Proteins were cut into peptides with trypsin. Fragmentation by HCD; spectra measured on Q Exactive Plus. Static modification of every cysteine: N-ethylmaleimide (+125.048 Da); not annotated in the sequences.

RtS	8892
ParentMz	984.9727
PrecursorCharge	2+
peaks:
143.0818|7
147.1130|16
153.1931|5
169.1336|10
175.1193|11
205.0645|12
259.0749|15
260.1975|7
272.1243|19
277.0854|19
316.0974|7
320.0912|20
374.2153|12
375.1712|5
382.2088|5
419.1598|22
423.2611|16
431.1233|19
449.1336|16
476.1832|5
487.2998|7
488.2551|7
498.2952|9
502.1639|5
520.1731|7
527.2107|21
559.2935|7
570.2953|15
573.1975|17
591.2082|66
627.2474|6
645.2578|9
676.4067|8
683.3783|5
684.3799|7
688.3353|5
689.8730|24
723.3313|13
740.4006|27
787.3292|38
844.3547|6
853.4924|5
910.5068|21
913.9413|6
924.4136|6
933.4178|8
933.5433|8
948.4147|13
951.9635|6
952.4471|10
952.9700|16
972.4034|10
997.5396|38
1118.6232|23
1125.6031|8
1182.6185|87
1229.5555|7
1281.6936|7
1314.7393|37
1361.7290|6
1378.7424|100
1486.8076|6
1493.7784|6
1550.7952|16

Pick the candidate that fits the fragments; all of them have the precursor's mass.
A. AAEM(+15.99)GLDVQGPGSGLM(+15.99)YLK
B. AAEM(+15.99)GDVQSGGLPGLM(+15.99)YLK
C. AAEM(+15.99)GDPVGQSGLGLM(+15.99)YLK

C, sequence AAEM(+15.99)GDPVGQSGLGLM(+15.99)YLK. b and y ions with a match: 14 for A, 17 for B and 26 for C.

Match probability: 99%
Annotation: 147.11 y1 | 260.20 y2 | 423.26 y3 | 570.30 y4 | 683.38 y5 | 740.40 y6 | 853.49 y7 | 910.51 y8 | 997.54 y9 | 1125.60 y10 | 1182.62 y11 | 1281.69 y12 | 1378.74 y13 | 689.87 y13 2+ | 1493.78 y14 | 1550.80 y15 | 913.94 y17 2+ | 143.08 b2 | 272.12 b3 | 419.16 b4 | 476.18 b5 | 591.21 b6 | 787.33 b8 | 844.35 b9 | 972.40 b10 | 1229.56 b13 | 676.41 y6-CH4SO | 933.54 y9-CH4SO | 1118.62 y11-CH4SO | 1314.74 y13-CH4SO | 1361.73 y13-NH3 | 527.21 b6-CH4SO | 573.20 b6-H2O | 723.33 b8-CH4SO | 952.97 prec-CH4SO 2+ | 205.06 internal M(+15.99)G | 259.07 internal EM(+15.99)-H2O | 277.09 internal EM(+15.99) | 320.09 internal M(+15.99)GD | 382.21 internal PVGQ | 449.13 internal EM(+15.99)GD